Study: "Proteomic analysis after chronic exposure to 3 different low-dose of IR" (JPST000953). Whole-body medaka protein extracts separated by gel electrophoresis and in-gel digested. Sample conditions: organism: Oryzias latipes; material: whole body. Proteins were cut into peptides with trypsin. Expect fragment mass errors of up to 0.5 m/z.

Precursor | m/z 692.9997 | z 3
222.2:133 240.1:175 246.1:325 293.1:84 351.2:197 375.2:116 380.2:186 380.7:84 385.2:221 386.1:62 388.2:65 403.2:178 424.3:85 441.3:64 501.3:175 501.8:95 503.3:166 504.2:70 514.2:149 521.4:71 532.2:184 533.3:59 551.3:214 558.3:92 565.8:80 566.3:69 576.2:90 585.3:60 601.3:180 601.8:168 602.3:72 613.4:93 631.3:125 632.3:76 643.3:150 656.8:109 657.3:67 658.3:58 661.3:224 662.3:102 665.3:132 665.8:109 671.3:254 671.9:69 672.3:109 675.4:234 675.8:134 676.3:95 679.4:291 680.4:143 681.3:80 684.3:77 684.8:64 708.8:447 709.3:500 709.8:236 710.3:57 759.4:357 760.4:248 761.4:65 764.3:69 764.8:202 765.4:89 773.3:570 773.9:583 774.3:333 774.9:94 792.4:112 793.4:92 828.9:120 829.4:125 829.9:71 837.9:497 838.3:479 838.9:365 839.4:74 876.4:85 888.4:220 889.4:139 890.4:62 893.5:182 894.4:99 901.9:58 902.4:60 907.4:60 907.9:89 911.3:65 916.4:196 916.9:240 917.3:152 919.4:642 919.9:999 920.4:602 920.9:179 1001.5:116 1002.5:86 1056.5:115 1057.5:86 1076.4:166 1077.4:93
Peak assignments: 246.1 [y2 +AR], 503.3 [y4 +KE], 631.3 [y5 +Q], 759.4 [y7 +GA], 888.4 [y8 +E], 1001.5 [y9 +L], 501.3 [y9^2], 565.8 [y10^2 +E], 601.3 [y11^2 +A], 665.3 [y12^2 +Q], 709.3 [y13^2 +S], 773.9 [y14^2 +E], 837.9 [y15^2 +E], 919.9 [y16^2 +Y], 240.1 [b2 +(pyro)-QK], 403.2 [b3 +Y], 532.2 [b4 +E], 661.3 [b5 +E], 876.4 [b7 +SQ], 1076.4 [b9 +AE], 916.4 [b16^2], 684.3 [y6-H2O], 764.3 [y14-H2O^2], 222.2 [b2-H2O], 385.2 [b3-H2O], 514.2 [b4-H2O], 643.3 [b5-H2O], 907.4 [b16-H2O^2], 375.2 [y3 or a3], 613.4 [y5-H2O or y16^3], 504.2 [y4 isotope], 533.3 [b4 isotope], 662.3 [b5 isotope], 889.4 [y8 isotope], 1002.5 [y9 isotope], 1077.4 [b9 isotope]
Peptide call: (pyro)-QKYEESQAELEGAQKEAR
ID confidence: 99%
PTMs: cyclisation to pyroglutamate on the N-terminus
Chemical formula: C87H137N25O34
Calculated mass: 2075.9760 Da
Mass error: +0.6 ppm
Explained intensity: 42%
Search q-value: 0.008
Residues the ladder does not order: Q1-K2, G12-A13, K15-E16, A17-R18